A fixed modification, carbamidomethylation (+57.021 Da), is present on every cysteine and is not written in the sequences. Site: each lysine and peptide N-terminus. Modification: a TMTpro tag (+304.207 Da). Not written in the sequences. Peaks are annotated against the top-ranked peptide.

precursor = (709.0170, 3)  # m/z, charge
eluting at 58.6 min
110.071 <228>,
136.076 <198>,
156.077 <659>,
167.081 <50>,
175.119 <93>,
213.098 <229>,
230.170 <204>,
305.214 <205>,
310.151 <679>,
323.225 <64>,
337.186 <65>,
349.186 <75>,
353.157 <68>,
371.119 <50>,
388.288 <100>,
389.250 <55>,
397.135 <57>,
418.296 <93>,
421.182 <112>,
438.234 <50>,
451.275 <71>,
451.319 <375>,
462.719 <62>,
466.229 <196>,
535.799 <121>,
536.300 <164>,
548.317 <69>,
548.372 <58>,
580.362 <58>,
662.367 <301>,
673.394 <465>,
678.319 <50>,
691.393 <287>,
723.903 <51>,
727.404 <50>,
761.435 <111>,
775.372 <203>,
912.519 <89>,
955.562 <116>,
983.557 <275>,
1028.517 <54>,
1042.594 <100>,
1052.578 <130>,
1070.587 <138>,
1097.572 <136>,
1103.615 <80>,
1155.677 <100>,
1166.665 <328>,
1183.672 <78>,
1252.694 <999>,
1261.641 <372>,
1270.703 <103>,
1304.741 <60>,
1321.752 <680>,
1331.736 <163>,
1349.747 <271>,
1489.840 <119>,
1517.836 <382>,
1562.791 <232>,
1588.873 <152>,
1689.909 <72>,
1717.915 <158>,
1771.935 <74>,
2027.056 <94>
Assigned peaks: 156.077 [y1]; 213.098 [y2]; 310.151 [y3]; 678.319 [y7]; 775.372 [y8]; 673.394 [b3]; 912.519 [b6]; 983.557 [b7]; 1070.587 [b8]; 535.799 [b8^2]; 1183.672 [b9]; 421.182 [y4-18]; 727.404 [b4-17]; 1052.578 [b8-18]; 1252.694 [b10-98]; 1349.747 [b11-98]; 723.903 [b12-98^2]; 1517.836 [b13-98]; 1588.873 [b14-98]; 1717.915 [b15-98]; 955.562 [a7]; 1042.594 [a8]; 1155.677 [a9]; 337.186 [int PPAA]; 466.229 [int PPAAE]; 110.071 [imm(H)]; 305.214 [tag ion]
ID: RPDAPAASLS[+79.9663]PPAAEPGH
Confidence in the match: 0.99
Molecular formula: C83[13C]7H143N24[15N]2O31P
Precursor mass error: -1.6 ppm
Explained intensity: 54%
Bonds covered: 10 of 17
Protein's organism: Mus musculus
Observed mass: 2124.029 Da
Stretches of unproven order: R1-D3, A4-A6, P12-E15

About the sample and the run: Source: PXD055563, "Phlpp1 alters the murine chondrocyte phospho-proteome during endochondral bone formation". Source species: Mus musculus. Conditions of this sample: material: chondrocytes; extract: phosphopeptide enriched (Fe-NTA); fraction: 11. enzyme=trypsin. Mass spectrometer used: Orbitrap Fusion Lumos.